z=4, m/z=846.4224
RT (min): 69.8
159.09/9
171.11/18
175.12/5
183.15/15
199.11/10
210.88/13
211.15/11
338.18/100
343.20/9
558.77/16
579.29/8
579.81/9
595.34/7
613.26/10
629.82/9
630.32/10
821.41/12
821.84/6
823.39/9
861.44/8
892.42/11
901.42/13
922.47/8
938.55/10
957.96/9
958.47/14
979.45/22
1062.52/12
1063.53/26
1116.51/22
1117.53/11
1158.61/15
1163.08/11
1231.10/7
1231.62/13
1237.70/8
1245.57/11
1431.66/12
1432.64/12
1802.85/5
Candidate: TPNGENPLVHGAAPILGVDVWEHSYYIDYR [99%]
Formula: C155H224N40O46 | Error: +5.5 ppm | Explained intensity: 66% | Cleavages seen: 14 of 29 | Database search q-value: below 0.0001 | Species: Brucella abortus
Fragment ions: 175.12 y1, 338.18 y2, 892.42 y6, 979.45 y7, 1116.51 y8, 558.77 y8++, 1245.57 y9, 1431.66 y10, 901.42 y14++, 957.96 y15++, 1231.10 y21++, 199.11 b2, 613.26 b6, 823.39 b8, 922.47 b9, 629.82 b13++, 171.11 a2, 183.15 internal PL-CO, 211.15 internal PL, 159.09 immonium W, 630.32 b13++ 13C, 958.47 y15++ 13C, 1231.62 y21++ 13C

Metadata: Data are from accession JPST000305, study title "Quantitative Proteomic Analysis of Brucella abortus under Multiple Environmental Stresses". Source organism: Brucella abortus. Sample details: strain: 104-M; material: cells. The protease here was trypsin. Run on Q Exactive.